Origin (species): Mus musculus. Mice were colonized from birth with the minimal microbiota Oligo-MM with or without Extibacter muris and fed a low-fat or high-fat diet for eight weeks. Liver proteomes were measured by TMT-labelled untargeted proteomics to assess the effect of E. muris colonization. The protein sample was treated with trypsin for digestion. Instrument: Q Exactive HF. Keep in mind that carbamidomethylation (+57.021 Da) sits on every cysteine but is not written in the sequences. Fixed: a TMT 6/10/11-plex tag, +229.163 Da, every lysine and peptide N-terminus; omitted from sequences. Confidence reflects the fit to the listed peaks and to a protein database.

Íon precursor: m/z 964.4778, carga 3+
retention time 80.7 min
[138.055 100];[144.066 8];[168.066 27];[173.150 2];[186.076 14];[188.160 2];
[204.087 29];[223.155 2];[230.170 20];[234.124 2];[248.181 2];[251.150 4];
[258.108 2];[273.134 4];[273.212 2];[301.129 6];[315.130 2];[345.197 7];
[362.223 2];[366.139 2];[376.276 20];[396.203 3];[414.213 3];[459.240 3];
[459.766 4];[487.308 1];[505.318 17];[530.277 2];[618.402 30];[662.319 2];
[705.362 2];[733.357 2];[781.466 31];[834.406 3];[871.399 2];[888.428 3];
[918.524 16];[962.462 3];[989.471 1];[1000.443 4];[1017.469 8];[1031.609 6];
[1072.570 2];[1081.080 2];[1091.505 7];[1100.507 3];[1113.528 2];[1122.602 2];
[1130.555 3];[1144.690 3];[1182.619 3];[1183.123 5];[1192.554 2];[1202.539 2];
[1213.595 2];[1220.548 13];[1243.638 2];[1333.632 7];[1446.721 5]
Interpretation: DN(HexNAc2Hex2)ATQEEILHYLEK (highly likely)
Mods: an N-glycan of composition HexNAc2Hex2 on N2
Elemental formula: C118[13C]8H201N23[15N]2O51
Precursor error: +0.1 ppm
Cleavages seen: 11 of 13
Protein: Prosaposin (Psap, Q61207)
Position in protein: 79-92
Taxon: Mus musculus
Observed mass: 2890.412 Da
Order not shown by the fragments: T4-E6
Fragment ions: ox HexNAc fragment at 138.055, ox HexNAc fragment at 144.066, ox HexNAc-2H2O at 168.066, ox HexNAc-H2O at 186.076, ox HexNAc at 204.087, LH-CO internal at 223.155, cleaved tag at 230.170, LH internal at 251.150, QE internal at 258.108, HY-CO internal at 273.134, HY internal at 301.129, b(1) at 345.197, ox HexHexNAc at 366.139, y(1) at 376.276, LHY internal at 414.213, b(2) at 459.240, y(5)(2+) at 459.766, y(2)-H2O at 487.308, y(2) at 505.318, b(3) at 530.277, y(3) at 618.402, y(4) at 781.466, b(6)-NH3 at 871.399, b(6) at 888.428, y(5) at 918.524, a(7) at 989.471, b(7)-NH3 at 1000.443, b(7) at 1017.469, y(6) at 1031.609, Y0(2+) at 1081.080, b(8)-NH3 at 1113.528, b(8) at 1130.555, y(7) at 1144.690, Y1(2+) at 1182.619, Y1(2+) isotope at 1183.123, b(9) at 1243.638